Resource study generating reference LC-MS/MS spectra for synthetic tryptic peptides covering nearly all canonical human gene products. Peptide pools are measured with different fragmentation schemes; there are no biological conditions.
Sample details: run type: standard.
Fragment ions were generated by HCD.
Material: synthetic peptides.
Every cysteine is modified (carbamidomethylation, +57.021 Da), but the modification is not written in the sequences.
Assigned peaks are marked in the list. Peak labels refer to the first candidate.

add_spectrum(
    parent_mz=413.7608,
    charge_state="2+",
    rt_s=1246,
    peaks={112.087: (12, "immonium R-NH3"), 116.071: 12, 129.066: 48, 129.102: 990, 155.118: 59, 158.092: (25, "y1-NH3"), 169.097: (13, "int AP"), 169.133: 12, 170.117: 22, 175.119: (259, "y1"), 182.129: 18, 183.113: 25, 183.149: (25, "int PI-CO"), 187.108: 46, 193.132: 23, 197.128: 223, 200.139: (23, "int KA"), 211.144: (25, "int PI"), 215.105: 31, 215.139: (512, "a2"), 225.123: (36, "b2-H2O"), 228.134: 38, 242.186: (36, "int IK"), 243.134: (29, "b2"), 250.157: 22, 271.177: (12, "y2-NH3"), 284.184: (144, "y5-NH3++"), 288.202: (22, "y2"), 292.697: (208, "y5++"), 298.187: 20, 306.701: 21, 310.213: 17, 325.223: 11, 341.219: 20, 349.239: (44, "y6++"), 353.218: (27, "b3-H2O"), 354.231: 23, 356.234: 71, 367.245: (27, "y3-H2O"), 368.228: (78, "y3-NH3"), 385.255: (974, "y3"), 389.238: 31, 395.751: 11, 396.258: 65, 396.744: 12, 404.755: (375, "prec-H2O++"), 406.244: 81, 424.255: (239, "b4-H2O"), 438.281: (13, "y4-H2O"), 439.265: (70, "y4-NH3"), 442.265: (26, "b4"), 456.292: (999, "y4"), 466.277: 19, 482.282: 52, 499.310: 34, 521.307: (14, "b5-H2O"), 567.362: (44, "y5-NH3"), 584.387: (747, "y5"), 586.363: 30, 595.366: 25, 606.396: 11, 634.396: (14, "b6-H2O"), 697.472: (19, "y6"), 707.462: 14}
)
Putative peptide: EIKAPIR
Probability correct: 0.99
Theoretical neutral mass: 825.5072 Da
Precursor error: -0.2 ppm
Bond coverage: 6 of 6
Precursor neutral mass: 825.507 Da
Order taken from the database: none